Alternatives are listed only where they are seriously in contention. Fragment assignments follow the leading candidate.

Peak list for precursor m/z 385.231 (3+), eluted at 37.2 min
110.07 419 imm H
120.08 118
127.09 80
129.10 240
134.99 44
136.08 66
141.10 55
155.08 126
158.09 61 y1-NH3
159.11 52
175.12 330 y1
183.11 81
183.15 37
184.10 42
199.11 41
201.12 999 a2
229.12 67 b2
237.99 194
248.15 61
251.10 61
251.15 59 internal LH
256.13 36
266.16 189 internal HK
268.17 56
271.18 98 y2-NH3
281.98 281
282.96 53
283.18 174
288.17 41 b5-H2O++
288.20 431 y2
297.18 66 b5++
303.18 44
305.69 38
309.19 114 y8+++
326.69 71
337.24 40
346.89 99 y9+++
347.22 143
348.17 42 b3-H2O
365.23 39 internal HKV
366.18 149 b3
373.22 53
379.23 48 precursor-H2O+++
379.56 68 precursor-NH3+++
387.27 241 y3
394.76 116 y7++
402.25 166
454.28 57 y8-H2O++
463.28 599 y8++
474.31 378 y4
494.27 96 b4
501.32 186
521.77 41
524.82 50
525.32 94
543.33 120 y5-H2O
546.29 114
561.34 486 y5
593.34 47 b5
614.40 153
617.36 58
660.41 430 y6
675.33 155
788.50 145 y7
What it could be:
- DLHKVSSVLR - 99%
Calculated monoisotopic mass: 1152.6615 Da
Intensity explained: 65%
Source protein: Serine/threonine-protein kinase PAK 5 (PAK5, Q9P286)
Position in protein: 665-674
Protein's organism: Homo sapiens
Observed mass: 1152.671 Da
Order taken from the database: none

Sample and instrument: Species: Homo sapiens. The proteins underwent trypsin digestion. The fragmentation method was HCD.